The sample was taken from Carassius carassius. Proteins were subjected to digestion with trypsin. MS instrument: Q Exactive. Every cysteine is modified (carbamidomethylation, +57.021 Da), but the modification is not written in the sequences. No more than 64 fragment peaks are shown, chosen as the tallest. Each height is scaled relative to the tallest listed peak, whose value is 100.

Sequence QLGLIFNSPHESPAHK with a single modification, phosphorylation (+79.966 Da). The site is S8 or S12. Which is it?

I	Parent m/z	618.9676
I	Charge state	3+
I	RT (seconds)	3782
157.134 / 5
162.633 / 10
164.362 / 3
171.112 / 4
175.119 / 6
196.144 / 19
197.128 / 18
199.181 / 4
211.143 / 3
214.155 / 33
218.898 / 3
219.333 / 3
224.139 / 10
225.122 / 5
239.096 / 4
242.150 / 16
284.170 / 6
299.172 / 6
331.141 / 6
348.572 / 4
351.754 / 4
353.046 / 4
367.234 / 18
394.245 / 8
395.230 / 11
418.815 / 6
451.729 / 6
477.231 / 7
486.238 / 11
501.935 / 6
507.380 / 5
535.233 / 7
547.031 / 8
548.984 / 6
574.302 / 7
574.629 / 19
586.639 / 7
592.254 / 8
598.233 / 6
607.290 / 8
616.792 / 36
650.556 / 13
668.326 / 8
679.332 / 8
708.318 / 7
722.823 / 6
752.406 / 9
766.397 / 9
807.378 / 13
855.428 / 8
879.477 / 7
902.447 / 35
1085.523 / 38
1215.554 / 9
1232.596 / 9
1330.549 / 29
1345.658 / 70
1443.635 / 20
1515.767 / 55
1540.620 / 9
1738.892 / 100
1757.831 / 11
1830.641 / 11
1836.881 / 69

The modified residue is S8: QLGLIFNS(ph)PHESPAHK. y8^2+ at 451.729, y6 at 668.326 and y8 at 902.447: consistent with S8, not with S12.

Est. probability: 99%
Fragment annotation: 1345.658 y12-H3PO4, 1515.767 y14-H3PO4, 1085.523 y10-H3PO4, 616.792 y11-H3PO4^2+, 902.447 y8, 214.155 a2, 1330.549 y11, 1443.635 y12, 242.150 b2, 807.378 y14^2+, 395.230 b4-NH3, 486.238 y9-H3PO4^2+, 224.139 b2-H2O, 1232.596 y11-H3PO4, 394.245 b4-H2O, 592.254 y10^2+, 668.326 y6, 535.233 y9^2+, 299.172 b3, 284.170 y2, 451.729 y8^2+, 225.122 b2-NH3, 171.112 internal LG